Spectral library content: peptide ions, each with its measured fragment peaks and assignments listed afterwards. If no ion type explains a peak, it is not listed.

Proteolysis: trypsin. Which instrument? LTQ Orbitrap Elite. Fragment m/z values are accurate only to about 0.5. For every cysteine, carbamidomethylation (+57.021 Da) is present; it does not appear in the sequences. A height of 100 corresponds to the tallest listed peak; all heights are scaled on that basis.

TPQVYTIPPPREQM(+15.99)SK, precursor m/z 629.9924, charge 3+
* x 327.20 I 4 id b3
* x 426.26 I 6 id b4
* x 543.31 I 94 id y9²⁺
* x 596.23 I 68 id y15³⁺
* x 599.97 I 12 id y10²⁺
* x 650.36 I 12 id y11²⁺
* x 731.97 I 100 id y12²⁺
* x 772.39 I 9 id y13-H2O²⁺
* x 781.53 I 52 id y13²⁺
* x 836.92 I 11 id y14-NH3²⁺ or y14-H2O²⁺
* x 845.57 I 22 id y14²⁺
* x 891.48 I 2 id y7
* x 988.63 I 4 id y8
* x 997.52 I 3 id b9
* x 1085.58 I 17 id y9
* x 1086.62 I 3 id y9 M+1
Conf.: very high, 99%